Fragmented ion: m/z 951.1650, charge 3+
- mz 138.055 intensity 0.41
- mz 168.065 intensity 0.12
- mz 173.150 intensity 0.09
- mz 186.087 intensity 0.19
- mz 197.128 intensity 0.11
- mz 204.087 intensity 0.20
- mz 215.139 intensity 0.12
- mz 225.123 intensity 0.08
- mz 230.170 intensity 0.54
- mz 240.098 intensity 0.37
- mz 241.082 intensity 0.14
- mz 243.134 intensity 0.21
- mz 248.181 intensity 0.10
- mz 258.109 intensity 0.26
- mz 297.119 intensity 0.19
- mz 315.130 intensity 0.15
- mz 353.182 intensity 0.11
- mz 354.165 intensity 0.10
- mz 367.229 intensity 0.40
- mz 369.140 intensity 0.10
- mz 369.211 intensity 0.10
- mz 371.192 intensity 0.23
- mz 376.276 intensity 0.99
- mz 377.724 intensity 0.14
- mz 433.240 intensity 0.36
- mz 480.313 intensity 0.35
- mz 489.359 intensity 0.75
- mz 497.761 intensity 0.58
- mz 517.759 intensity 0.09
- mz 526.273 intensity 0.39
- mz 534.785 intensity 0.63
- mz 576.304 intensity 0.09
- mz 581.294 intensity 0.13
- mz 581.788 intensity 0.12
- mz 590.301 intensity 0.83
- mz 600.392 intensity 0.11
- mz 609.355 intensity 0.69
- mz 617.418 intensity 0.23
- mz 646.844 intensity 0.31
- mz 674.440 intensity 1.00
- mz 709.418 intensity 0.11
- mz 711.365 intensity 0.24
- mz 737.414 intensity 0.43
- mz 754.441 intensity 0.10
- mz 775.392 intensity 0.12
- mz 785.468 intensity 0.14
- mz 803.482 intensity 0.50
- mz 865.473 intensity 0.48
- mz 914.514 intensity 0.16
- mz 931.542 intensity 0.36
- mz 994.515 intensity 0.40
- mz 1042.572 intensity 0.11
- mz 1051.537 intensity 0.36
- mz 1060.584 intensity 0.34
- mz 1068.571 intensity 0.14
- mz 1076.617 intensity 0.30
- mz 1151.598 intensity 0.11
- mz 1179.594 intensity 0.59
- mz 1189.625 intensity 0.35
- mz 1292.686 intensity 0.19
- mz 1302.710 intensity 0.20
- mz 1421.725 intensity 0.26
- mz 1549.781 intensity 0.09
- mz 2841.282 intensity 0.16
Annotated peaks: y1 +K(+229.16) at 376.28, y2 +L at 489.36, y3 +Q at 617.42, y4 +G at 674.44, y5 +E at 803.48, y6 +Q at 931.54, y7 +E at 1060.58, y8 +E at 1189.63, y9 +L at 1302.71, b1 +(+229.16)-H at 367.23, b2 +L at 480.31, b3 +E at 609.36, b4 +Q at 737.41, b4^2 at 369.21, b5 +Q at 865.47, b5^2 at 433.24, b6 +E at 994.52, b6^2 at 497.76, b7 +G at 1051.54, b7^2 at 526.27, b8 +Q at 1179.59, b8^2 at 590.30, b9 +L at 1292.69, b9^2 at 646.84, b10 +E at 1421.73, b10^2 at 711.37, b11 +Q at 1549.78, b11^2 at 775.39, y3-17 at 600.39, y5-18 at 785.47, y6-17 at 914.51, y7-18 at 1042.57, b7-17^2 at 517.76, b8-18^2 at 581.29, b8-17^2 at 581.79, a4 at 709.42, a8 at 1151.60, int(GQ) at 186.09, int(LE-28) at 215.14, int(LE-18) at 225.12, int(EQ-18) at 240.10, int(LE) at 243.13, int(EQ) at 258.11, int(QEG-18) at 297.12, int(QEG) at 315.13, int(LEQ-18) at 353.18, int(LEQ) at 371.19, intact tag at 230.17
Sequence: (+229.16)-HLEQQEGQLEQLEEQEGQLK(+229.16)
Estimated probability: 0.99
PTMs: a TMT 6/10/11-plex tag on the N-terminus and a TMT 6/10/11-plex tag on K20
Calculated monoisotopic mass: 2850.4765 Da
Precursor error: -1.2 ppm
Intensity explained: 84%
Bonds covered: 19 of 19
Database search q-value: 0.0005
Protein: Involucrin (IVL, P07476)
Residues: 325-344
Organism: Homo sapiens
Stretches of unproven order: none

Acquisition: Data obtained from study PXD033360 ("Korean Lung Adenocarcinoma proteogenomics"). Source organism: Homo sapiens. Sample conditions: material: lung tissue; clinical group: never-smoker lung adenocarcinoma without EGFR or ALK alteration; extract: tryptic peptides, high-pH reversed-phase fraction, global proteome; fraction: 7. Digestion was done with trypsin. Setup: Q Exactive, HCD.